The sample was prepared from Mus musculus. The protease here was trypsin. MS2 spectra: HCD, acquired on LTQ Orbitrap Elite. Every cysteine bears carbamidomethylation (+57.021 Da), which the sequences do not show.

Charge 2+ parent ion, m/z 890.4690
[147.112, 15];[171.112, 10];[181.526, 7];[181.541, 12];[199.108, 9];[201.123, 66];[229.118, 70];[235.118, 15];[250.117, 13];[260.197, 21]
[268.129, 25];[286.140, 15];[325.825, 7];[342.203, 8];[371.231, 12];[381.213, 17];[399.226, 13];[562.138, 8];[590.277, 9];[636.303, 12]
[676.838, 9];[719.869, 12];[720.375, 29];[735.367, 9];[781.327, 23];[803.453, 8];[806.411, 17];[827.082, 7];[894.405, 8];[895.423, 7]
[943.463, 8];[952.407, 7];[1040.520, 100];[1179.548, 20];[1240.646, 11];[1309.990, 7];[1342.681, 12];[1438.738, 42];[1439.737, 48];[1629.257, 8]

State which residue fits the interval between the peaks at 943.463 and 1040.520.
The gap comes to 97.057. The residue that fits is proline (P), residue mass 97.053.

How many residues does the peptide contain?
Residues: 16.

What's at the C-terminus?
Lysine [K].

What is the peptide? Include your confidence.
DLLPTSLPHAVTCDIK (0.99)

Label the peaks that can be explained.
y1 at 147.112, int. AV at 171.112, int. PT at 199.108, a2 at 201.123, b2 at 229.118, int. PH at 235.118, y2 at 260.197, int. PTS-18 at 268.129, int. PTS at 286.140, b3 at 342.203, int. LPTS at 399.226, y5 at 636.303, y13^2+ at 719.869, y6 at 735.367, y7 at 806.411, y8 at 943.463, y9 at 1040.520, y11 at 1240.646, y13 at 1438.738, y13 isotope at 1439.737

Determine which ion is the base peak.
It is y9 at m/z 1040.520: the last 9 residues (PHAVTCDIK), charge 1+.

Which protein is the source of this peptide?
Cytochrome P450 2C29 (Cyp2c29, Q64458), residues 360 to 375.

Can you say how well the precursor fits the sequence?
Calculated m/z: 890.4691; error: -0.1 ppm.